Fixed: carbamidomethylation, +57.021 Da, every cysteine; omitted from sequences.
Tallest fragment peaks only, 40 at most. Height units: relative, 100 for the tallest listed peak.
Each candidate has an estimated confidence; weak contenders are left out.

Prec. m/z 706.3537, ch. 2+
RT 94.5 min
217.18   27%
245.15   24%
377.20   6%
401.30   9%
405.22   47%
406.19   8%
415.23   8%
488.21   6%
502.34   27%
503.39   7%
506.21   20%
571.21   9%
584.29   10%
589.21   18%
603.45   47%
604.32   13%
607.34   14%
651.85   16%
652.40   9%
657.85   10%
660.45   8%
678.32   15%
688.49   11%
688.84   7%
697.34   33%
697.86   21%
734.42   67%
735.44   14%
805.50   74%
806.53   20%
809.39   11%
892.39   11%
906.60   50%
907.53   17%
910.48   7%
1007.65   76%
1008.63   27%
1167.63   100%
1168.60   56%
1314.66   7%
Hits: {"PFCTTAMTTLLR": "confident, 99%"}
Modifications: only the fixed ones
Chemical formula: C61H102N16O18S2
Calculated mass: 1410.6999 Da
Share of listed intensity explained: 92%
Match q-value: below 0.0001
Precursor neutral mass: 1410.693 Da
Assignments: y3 = 401.30, y4 = 502.34, y5 = 603.45, y6 = 734.42, y7 = 805.50, y8 = 906.60, y9 = 1007.65, y10 = 1167.63, y10^2 = 584.29, y11 = 1314.66, y11^2 = 657.85, b2 = 245.15, b3 = 405.22, b4 = 506.21, b5 = 607.34, b6 = 678.32, b7 = 809.39, b8 = 910.48, b4-18 = 488.21, b5-18 = 589.21, b6-18 = 660.45, b8-18 = 892.39, a2 = 217.18, a3 = 377.20, prec-18^2 = 697.34, b3 isotope = 406.19, y4 isotope = 503.39, y5 isotope = 604.32, y6 isotope = 735.44, y7 isotope = 806.53, y8 isotope = 907.53, y9 isotope = 1008.63, y10 isotope = 1168.60

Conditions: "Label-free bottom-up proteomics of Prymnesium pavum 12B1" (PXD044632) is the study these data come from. The sample analysed here came from Prymnesium parvum. Recorded for this sample: strain: 12B1; material: lyophilized cell pellet; extract: tryptic peptides (urea/SDS lysate). Proteins were digested with trypsin. The spectra come from Orbitrap Fusion, and fragmentation was by CID. Fragments were measured at unit resolution, so match them within 0.5 m/z.